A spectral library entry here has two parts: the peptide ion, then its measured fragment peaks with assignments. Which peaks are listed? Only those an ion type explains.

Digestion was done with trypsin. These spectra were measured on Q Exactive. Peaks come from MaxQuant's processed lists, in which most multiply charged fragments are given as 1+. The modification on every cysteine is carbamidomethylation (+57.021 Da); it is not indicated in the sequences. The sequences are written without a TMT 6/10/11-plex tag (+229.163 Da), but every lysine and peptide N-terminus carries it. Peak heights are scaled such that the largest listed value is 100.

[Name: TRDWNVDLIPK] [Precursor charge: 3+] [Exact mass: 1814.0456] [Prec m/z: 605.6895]
M/Z       Height    ion
=============================
159.092   5.2       W immonium
230.170   59.7      whole tag
237.168   5.4       y2++
376.276   41.3      y1+
457.297   11.2      y6++
473.329   65.4      y2+
585.320   5.5       b3-NH3+
602.346   9.2       b3+
874.474   5.5       a5+
885.442   7.3       b5-NH3+
902.468   10.3      b5+
973.542   11.7      a6+
1001.536  3.3       b6+
1099.537  7.7       b7-NH3+
1116.564  100.0     b7+
1229.649  10.1      b8+
Probability: 0.99